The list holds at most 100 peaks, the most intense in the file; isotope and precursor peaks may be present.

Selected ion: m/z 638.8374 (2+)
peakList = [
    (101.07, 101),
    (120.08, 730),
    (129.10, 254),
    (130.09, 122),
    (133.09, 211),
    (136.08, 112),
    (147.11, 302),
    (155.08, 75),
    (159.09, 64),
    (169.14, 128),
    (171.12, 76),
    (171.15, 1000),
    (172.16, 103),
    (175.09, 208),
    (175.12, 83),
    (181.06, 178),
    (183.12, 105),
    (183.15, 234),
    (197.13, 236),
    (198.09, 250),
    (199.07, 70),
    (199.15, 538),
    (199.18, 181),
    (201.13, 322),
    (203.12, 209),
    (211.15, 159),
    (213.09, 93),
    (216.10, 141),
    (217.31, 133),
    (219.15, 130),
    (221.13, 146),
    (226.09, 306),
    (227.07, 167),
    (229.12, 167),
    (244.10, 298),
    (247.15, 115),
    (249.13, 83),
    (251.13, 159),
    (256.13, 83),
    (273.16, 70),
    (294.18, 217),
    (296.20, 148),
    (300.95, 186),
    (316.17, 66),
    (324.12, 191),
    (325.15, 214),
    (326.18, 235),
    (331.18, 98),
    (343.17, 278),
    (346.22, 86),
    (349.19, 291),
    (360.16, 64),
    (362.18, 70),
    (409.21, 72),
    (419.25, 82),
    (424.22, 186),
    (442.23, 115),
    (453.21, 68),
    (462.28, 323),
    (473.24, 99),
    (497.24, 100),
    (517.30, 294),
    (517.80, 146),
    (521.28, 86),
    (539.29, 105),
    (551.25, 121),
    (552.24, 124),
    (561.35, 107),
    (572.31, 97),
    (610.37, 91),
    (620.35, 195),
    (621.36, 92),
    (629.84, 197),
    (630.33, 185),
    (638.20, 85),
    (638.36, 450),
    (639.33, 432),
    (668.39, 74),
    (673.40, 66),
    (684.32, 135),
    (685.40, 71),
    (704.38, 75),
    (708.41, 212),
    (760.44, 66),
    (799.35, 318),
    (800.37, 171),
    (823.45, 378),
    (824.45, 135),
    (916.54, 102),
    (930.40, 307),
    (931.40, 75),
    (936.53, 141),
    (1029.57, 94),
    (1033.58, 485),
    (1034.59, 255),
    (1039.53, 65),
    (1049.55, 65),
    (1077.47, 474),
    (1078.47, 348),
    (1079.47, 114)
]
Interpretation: QDPLDFVLW[Oxidation]K, probability 0.90
Formula: C61H89N13O17
Precursor mass error: +8.1 ppm
Share of listed intensity explained: 36%
Cleavages seen: 8 of 9
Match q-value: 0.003
Protein: Cysteine--tRNA ligase (cysS, A0A1D2LV38)
Protein positions: 176-185
Taxon: Brochothrix thermosphacta
Observed mass: 1275.660 Da
Ion assignments: {"101.07": "a1", "120.08": "F immonium", "129.10": "y1-H2O", "130.09": "y1-NH3", "147.11": "y1", "159.09": "W immonium", "216.10": "a2", "226.09": "b2-H2O", "227.07": "b2-NH3", "244.10": "b2", "324.12": "b3-NH3", "326.18": "int. DPL", "331.18": "y2-H2O", "349.19": "y2", "362.18": "int. DFV", "462.28": "y3", "473.24": "int. PLDF", "517.30": "y8++", "517.80": "y8++ 13C", "551.25": "b5-H2O", "552.24": "b5-NH3", "561.35": "y4", "572.31": "int. PLDFV", "629.84": "parent-H2O++", "630.33": "parent-H2O++ 13C", "708.41": "y5", "823.45": "y6", "824.45": "y6 13C", "936.53": "y7", "1033.58": "y8", "1034.59": "y8 13C"}

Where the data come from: Recorded for this sample: material: bacterial cells; medium: meat simulation medium; time: exponential growth phase. The protease here was trypsin. Instrument: Q Exactive HF-X; fragmentation: HCD.